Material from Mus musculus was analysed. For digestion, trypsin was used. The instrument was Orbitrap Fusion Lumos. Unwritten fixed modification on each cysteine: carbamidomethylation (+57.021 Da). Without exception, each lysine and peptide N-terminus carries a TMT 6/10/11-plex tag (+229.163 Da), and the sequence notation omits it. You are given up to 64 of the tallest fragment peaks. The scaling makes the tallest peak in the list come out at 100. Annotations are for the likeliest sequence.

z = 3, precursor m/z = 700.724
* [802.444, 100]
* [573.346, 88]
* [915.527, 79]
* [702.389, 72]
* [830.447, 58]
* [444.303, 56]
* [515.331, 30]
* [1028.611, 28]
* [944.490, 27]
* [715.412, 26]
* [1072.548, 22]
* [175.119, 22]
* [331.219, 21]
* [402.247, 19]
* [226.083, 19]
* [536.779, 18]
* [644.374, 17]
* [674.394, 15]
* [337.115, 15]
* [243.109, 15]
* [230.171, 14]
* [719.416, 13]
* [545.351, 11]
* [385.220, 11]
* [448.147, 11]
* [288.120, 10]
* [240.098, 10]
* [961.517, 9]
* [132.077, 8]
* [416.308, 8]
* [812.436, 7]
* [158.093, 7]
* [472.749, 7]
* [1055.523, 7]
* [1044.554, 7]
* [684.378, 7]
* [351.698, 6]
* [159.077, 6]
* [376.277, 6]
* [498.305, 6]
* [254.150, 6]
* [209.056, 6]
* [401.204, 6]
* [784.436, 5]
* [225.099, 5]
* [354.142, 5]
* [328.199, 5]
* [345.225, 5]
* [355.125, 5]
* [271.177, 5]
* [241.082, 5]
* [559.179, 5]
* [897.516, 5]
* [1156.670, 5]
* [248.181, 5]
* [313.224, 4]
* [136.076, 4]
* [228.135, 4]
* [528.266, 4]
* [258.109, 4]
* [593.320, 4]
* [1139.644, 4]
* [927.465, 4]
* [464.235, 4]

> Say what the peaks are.
y1: 175.119
y3: 345.225
y4: 402.247
y5: 515.331
y6: 644.374
y7: 715.412
y8: 802.444
y9: 915.527
y10: 1028.611
y11: 1156.670
b1: 331.219
b2: 444.303
b3: 573.346
b4: 702.389
b5: 830.447
b6: 944.490
b7: 1072.548
y1-NH3: 158.093
y2-NH3: 271.177
y3-NH3: 328.199
y4-NH3: 385.220
y5-NH3: 498.305
y8-H2O: 784.436
y9-H2O: 897.516
y11-NH3: 1139.644
b4-H2O: 684.378
b5-H2O: 812.436
b6-NH3: 927.465
b7-NH3: 1055.523
a2: 416.308
a3: 545.351
a4: 674.394
a7: 1044.554
internal SA: 159.077
internal LGG: 228.135
internal EQ-H2O: 240.098
internal QN: 243.109
internal EQ: 258.109
internal SAE: 288.120
internal LSAE: 401.204
intact tag: 230.171

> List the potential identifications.
TLEEQNQLLSAELGGLR - firm